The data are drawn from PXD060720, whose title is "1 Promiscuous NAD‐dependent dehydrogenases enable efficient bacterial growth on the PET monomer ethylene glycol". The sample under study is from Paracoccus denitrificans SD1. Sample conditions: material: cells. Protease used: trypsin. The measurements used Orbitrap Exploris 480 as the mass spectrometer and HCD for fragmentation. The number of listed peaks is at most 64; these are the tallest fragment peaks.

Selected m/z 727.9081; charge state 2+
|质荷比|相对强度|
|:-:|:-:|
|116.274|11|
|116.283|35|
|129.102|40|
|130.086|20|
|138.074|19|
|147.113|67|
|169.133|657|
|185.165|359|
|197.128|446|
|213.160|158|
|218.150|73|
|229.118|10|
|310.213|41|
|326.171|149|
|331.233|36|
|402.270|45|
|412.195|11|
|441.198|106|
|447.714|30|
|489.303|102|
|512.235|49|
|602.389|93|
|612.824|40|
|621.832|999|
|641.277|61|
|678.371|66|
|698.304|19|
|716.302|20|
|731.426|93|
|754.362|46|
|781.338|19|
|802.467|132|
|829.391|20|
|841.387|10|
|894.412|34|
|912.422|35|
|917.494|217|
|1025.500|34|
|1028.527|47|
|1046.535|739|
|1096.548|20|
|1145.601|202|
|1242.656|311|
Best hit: VLPVEDAEISALAK
Confidence: 99%
PTMs: none; Molecular formula: C65H111N15O22; Explained intensity: 94%; Bonds covered: 13 of 13; Source protein: Dihydrolipoyl dehydrogenase (Pden_0611, A1AZM9); Protein positions: 207-220; Protein's organism: Paracoccus denitrificans; Precursor neutral mass: 1453.802 Da; Order taken from the database: none
Identified fragments:
y1-H2O 129.102
y1-NH3 130.086
y1 147.113
internal-PV-CO 169.133
a2 185.165
internal-PV 197.128
b2 213.160
y2 218.150
internal-VE 229.118
b3 310.213
internal-PVE 326.171
y3 331.233
y4 402.270
internal-PVED 441.198
y5 489.303
internal-PVEDA 512.235
y6 602.389
y12-H2O^2 612.824
y12^2 621.832
internal-PVEDAE 641.277
y13^2 678.371
y7 731.426
y8 802.467
y9 917.494
y10-H2O 1028.527
y10 1046.535
y11 1145.601
y12 1242.656